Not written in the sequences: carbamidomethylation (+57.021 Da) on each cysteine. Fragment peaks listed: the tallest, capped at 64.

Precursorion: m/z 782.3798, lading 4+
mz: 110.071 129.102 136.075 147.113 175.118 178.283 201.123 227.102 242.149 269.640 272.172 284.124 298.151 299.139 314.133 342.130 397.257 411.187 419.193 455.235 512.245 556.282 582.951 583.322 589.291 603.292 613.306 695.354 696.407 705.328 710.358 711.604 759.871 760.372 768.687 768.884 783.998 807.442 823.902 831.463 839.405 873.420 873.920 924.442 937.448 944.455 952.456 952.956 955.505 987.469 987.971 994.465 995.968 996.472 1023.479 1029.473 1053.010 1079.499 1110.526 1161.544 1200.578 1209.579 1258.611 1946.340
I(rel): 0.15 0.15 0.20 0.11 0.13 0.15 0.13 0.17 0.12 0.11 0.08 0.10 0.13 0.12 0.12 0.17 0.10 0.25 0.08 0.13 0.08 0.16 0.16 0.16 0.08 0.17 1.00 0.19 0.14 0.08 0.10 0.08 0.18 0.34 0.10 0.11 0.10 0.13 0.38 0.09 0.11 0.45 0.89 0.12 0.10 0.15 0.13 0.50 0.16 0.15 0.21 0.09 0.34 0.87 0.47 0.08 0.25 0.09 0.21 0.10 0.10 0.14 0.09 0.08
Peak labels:
| m/z | ion |
|---|---|
| 175.12 | y1 +R |
| 272.17 | y2 +P |
| 760.37 | y12²⁺ |
| 873.42 | y14²⁺ +PE |
| 952.46 | y16²⁺ +GT |
| 455.24 | b4 |
| 556.28 | b5 +T |
| 613.31 | b6 +G |
| 710.36 | b7 +P |
| 1023.48 | b10 +PTD |
| 512.25 | b10²⁺ |
| 995.97 | b19²⁺ |
| 987.47 | y17-NH3²⁺ |
| 1200.58 | y21-NH3²⁺ |
| 269.64 | b5-H2O²⁺ |
| 298.15 | b6-H2O²⁺ |
| 603.29 | b12-H2O²⁺ |
| 823.90 | b17-H2O²⁺ |
| 284.12 | internal PEG |
| 314.13 | internal PTD |
| 411.19 | internal PPTD |
| 136.08 | immonium Y |
| 873.92 | y14²⁺ iso1 |
| 987.97 | y17-NH3²⁺ iso1 |
Match: RSPNTGPPTDISGTPEGYYMFIETSRPR
How sure: 0.90
Mods: none
Elemental formula: C136H208N38O45S
Mass error: +0.8 ppm
Explained intensity: 50%
Cleavages seen: 11 of 27
From protein: MAM domain-containing glycosylphosphatidylinositol anchor protein 1 (MDGA1, Q8NFP4)
Taxon: Homo sapiens
Order taken from the database: R1-N4, P8-D10, I11-S12, G13-T14, P15-E16, G17-Y19, M20-R26

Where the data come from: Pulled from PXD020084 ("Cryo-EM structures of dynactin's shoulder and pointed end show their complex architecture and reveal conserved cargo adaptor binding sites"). The specimen is from Homo sapiens. Structural study of the dynactin complex combining cryo-EM with crosslinking mass spectrometry to build models of the shoulder and pointed end. Purified dynactin was crosslinked with BS3, digested, and crosslinked peptides were enriched by strong cation exchange and size exclusion chromatography fractionation before LC-MS/MS; crosslinks support subunit assignment. The sample: run type: fraction series; material: purified dynactin complex from brain; treatment: BS3 crosslinking; dose: 1.5 mM BS3; time: 2 hours crosslinking at 4 °C; extract: peptide size exclusion crosslink enrichment; fraction: SEC fraction 10. Digested with trypsin. Acquisition instrument: Orbitrap Fusion Lumos.